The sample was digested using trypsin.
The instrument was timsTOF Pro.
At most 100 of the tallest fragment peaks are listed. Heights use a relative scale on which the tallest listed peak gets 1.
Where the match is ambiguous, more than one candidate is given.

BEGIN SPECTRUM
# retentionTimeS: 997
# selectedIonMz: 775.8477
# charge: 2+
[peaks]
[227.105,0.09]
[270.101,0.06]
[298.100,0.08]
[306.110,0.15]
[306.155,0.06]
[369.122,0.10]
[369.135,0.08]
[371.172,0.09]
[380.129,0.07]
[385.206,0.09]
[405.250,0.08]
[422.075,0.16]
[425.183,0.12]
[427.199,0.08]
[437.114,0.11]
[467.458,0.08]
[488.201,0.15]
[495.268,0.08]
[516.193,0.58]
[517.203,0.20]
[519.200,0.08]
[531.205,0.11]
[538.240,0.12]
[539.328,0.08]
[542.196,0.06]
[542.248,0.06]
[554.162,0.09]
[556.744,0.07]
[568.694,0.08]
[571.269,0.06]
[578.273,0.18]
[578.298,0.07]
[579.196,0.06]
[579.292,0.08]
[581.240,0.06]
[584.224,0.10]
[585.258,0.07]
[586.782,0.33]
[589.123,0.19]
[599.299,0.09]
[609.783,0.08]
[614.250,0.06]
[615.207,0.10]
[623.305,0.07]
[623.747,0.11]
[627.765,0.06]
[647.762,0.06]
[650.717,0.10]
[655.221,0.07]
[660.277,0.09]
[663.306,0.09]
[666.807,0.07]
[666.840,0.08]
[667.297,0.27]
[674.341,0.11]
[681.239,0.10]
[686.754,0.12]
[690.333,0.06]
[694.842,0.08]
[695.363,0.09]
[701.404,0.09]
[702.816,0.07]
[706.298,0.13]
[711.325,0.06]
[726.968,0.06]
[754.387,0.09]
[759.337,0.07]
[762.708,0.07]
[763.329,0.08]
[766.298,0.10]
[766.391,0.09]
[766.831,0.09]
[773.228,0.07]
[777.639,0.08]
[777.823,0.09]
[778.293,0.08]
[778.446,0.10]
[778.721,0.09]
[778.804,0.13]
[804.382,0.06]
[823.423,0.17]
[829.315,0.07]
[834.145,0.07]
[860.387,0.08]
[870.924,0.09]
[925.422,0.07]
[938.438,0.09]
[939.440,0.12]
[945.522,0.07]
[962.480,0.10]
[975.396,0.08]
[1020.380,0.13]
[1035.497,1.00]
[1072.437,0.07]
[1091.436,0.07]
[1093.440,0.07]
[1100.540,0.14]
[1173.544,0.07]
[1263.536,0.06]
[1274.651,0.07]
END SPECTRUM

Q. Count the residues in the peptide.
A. The peptide has 13 residues.

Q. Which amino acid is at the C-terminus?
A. Arginine [R].

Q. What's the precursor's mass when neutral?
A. Subtract 1.00728 from the m/z and multiply the result by 2: 1549.681 Da.

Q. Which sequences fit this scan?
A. FAC(cam)HPDTVEGVYR (99%)

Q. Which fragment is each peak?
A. {"internal VEGV": 385.206, "a4": 488.201, "b4": 516.193, "y10-NH3 2+": 578.273, "y10 2+": 586.782, "y5": 623.305, "y11 2+": 666.807, "parent-H2O 2+": 766.831, "y7": 823.423, "b7": 829.315, "y8": 938.438, "y9": 1035.497}

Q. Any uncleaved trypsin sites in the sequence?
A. None.

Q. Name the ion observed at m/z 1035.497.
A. m/z: 1035.497 | Ion: y9 | Description: the last 9 residues (PDTVEGVYR), charge 1+

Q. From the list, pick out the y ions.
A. y5, y7, y8, y9, y10 and y11.